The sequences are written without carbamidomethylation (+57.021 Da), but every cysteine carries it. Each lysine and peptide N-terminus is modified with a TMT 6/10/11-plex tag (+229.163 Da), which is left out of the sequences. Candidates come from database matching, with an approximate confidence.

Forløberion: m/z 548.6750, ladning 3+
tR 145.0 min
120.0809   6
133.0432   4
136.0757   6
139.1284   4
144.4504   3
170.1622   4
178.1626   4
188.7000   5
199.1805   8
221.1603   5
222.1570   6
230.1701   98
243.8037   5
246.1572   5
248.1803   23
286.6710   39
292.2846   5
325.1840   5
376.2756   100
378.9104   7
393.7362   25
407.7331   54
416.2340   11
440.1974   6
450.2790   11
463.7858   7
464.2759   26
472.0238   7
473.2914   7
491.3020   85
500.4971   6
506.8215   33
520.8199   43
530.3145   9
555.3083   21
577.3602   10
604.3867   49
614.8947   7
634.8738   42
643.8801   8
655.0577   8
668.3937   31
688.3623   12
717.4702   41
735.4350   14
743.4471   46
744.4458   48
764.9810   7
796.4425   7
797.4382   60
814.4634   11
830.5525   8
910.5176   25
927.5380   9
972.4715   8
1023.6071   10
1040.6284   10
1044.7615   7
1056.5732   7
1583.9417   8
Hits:
#1 GERLELLIDK 0.99
Modifications: only the fixed ones | Formula: C68[13C]8H132N16[15N]2O21 | Calculated mass: 1643.0024 Da | Error: +0.5 ppm | Bond coverage: 7 of 9 | From protein: Vesicle-associated membrane protein 7 (VAMP7, P51809) | Residues: 151-160 | Species: Homo sapiens | Observed mass: 1643.003 Da
Marked peaks: 230.17 = whole tag | 246.16 = y(2)^2+ | 286.67 = b(3)^2+ | 376.28 = y(1) | 407.73 = b(5)^2+ | 416.23 = b(2) | 464.28 = b(6)^2+ | 473.29 = y(2)-H2O | 491.30 = y(2) | 520.82 = b(7)^2+ | 555.31 = b(3)-NH3 | 577.36 = b(8)^2+ | 604.39 = y(3) | 614.89 = y(8)^2+ | 634.87 = b(9)^2+ | 668.39 = b(4)-NH3 | 717.47 = y(4) | 797.44 = b(5)-NH3 | 814.46 = b(5) | 830.55 = y(5) | 910.52 = b(6)-NH3 | 927.54 = b(6) | 1023.61 = b(7)-NH3 | 1040.63 = b(7)

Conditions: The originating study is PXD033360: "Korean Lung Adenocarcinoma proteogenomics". The analysed material came from Homo sapiens. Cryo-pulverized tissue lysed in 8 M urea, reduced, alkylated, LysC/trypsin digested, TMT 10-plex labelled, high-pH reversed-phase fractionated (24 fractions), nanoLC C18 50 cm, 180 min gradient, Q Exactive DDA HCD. The sample: material: lung tissue; clinical group: never-smoker lung adenocarcinoma without EGFR or ALK alteration; extract: tryptic peptides, high-pH reversed-phase fraction, global proteome; fraction: 19. Proteolysis: trypsin. Run on Q Exactive, fragmented with HCD.